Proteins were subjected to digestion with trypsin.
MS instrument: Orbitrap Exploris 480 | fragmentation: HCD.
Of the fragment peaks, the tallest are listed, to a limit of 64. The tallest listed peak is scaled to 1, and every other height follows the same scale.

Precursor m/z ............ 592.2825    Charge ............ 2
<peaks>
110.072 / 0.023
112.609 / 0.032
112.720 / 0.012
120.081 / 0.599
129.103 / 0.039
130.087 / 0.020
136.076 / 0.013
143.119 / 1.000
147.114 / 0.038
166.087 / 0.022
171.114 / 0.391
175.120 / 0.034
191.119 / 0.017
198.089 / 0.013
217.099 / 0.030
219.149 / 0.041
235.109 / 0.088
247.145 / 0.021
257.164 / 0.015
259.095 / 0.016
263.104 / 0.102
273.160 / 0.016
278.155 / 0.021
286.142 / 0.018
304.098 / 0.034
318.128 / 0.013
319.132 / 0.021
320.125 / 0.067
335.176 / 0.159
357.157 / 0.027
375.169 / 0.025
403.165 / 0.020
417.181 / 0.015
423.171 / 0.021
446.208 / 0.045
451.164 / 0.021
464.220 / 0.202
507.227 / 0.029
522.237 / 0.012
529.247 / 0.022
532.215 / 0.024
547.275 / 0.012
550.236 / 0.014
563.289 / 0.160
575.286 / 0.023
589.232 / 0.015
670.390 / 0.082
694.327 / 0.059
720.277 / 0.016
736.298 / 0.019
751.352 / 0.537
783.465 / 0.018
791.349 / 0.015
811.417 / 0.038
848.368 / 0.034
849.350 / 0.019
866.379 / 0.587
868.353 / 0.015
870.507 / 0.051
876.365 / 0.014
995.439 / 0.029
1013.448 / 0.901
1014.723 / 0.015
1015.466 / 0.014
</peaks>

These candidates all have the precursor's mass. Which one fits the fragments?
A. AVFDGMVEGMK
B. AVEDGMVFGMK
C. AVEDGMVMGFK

Choice A (AVFDGMVEGMK). Matched ions (b and y): 11 for A, 6 for B and 4 for C.

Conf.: secure, 99%
Ions assigned:
147.114	y(1)
278.155	y(2)
335.176	y(3)
464.220	y(4)
563.289	y(5)
694.327	y(6)
751.352	y(7)
866.379	y(8)
1013.448	y(9)
507.227	y(9)²⁺
171.114	b(2)
129.103	y(1)-H2O
130.087	y(1)-NH3
446.208	y(4)-H2O
848.368	y(8)-H2O
849.350	y(8)-NH3
995.439	y(9)-H2O
143.119	a(2)
219.149	int(VF-CO)
235.109	int(FD-CO)
247.145	int(VF)
263.104	int(FD)
286.142	int(VEG)
304.098	int(DGM)
320.125	int(FDG)
403.165	int(DGMV)
417.181	int(GMVE)
451.164	int(FDGM)
120.081	imm. F